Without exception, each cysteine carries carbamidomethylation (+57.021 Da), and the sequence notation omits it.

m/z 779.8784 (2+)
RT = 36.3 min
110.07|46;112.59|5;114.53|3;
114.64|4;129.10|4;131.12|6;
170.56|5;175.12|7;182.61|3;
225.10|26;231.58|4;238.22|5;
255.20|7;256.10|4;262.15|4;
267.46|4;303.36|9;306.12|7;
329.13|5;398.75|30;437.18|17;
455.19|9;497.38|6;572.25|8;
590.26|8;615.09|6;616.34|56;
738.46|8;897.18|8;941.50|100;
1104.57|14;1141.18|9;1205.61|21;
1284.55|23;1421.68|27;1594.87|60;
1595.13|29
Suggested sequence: HSETYPIDSPVTGR
Assignment confidence: very high
Modifications: none | Elemental formula: C67H103N19O24 | Error: -0.1 ppm | Intensity explained: 54% | Backbone bonds with an ion: 7 of 13 | Protein: Adducin related protein (A0A3Q0KCL7) | Residues: 785-798 | Taxon: Schistosoma mansoni
Marked peaks:
110.07 imm H
175.12 y1
225.10 b2
437.18 b4-H2O
455.19 b4
616.34 y6
941.50 y9
1104.57 y10
1205.61 y11
1421.68 y13

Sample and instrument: Sampled organism(s): Schistosoma mansoni. The sample: material: esophageal fragment of adult worm; time: adult, 45 days after mouse infection. Digestion: trypsin. The instrument in this experiment was Q Exactive HF.